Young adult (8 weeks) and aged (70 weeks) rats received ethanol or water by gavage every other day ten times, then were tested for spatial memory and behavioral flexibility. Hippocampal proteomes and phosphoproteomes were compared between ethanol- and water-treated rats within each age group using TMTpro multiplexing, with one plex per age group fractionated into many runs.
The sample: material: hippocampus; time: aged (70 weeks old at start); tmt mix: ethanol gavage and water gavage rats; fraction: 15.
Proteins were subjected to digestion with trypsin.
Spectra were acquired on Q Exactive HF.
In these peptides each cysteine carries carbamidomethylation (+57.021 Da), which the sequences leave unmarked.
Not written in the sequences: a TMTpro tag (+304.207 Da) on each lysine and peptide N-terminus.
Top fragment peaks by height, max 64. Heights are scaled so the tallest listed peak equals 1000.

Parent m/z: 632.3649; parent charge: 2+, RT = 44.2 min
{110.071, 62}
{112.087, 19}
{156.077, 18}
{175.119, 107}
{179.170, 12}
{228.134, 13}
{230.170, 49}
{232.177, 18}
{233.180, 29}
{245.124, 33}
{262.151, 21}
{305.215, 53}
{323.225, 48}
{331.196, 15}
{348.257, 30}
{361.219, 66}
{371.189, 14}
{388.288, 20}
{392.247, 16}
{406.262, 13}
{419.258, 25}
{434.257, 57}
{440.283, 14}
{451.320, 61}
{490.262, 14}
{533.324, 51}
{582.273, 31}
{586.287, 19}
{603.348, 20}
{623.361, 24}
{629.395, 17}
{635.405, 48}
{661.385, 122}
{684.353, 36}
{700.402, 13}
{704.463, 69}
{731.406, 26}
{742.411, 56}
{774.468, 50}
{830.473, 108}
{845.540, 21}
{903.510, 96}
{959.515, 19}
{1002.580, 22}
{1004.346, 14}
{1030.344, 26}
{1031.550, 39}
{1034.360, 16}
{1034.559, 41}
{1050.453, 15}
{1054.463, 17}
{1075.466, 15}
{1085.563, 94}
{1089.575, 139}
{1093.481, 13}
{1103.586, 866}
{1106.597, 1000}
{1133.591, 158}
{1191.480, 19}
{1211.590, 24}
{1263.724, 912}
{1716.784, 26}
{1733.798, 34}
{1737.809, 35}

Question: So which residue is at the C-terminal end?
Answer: That is arginine (R).

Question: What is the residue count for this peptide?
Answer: Residue count: 8.

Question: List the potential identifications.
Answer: EVQIEVSR
How sure: 99%

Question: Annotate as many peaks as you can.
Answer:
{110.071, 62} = none
{112.087, 19} = R-NH3 immonium
{156.077, 18} = none
{175.119, 107} = y1
{179.170, 12} = none
{228.134, 13} = none
{230.170, 49} = none
{232.177, 18} = none
{233.180, 29} = none
{245.124, 33} = y2-NH3
{262.151, 21} = y2
{305.215, 53} = cleaved tag
{323.225, 48} = none
{331.196, 15} = none
{348.257, 30} = none
{361.219, 66} = y3
{371.189, 14} = none
{388.288, 20} = none
{392.247, 16} = none
{406.262, 13} = a1
{419.258, 25} = none
{434.257, 57} = b1
{440.283, 14} = none
{451.320, 61} = none
{490.262, 14} = y4
{533.324, 51} = b2
{582.273, 31} = none
{586.287, 19} = none
{603.348, 20} = y5
{623.361, 24} = precursor-H2O++
{629.395, 17} = none
{635.405, 48} = none
{661.385, 122} = b3
{684.353, 36} = none
{700.402, 13} = none
{704.463, 69} = none
{731.406, 26} = y6
{742.411, 56} = none
{774.468, 50} = b4
{830.473, 108} = y7
{845.540, 21} = none
{903.510, 96} = b5
{959.515, 19} = none
{1002.580, 22} = b6
{1004.346, 14} = none
{1030.344, 26} = none
{1031.550, 39} = none
{1034.360, 16} = none
{1034.559, 41} = none
{1050.453, 15} = none
{1054.463, 17} = none
{1075.466, 15} = none
{1085.563, 94} = none
{1089.575, 139} = none
{1093.481, 13} = none
{1103.586, 866} = none
{1106.597, 1000} = none
{1133.591, 158} = none
{1191.480, 19} = none
{1211.590, 24} = none
{1263.724, 912} = precursor
{1716.784, 26} = none
{1733.798, 34} = none
{1737.809, 35} = none

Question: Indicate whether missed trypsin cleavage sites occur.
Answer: None present.

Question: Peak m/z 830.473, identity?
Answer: m/z 830.473, ion y7, the last 7 residues (VQIEVSR), charge 1+.

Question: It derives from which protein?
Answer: Netrin receptor UNC5B (Unc5b, O08722), residues 107 to 114.

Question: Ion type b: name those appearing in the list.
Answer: b1, b2, b3, b4, b5 and b6.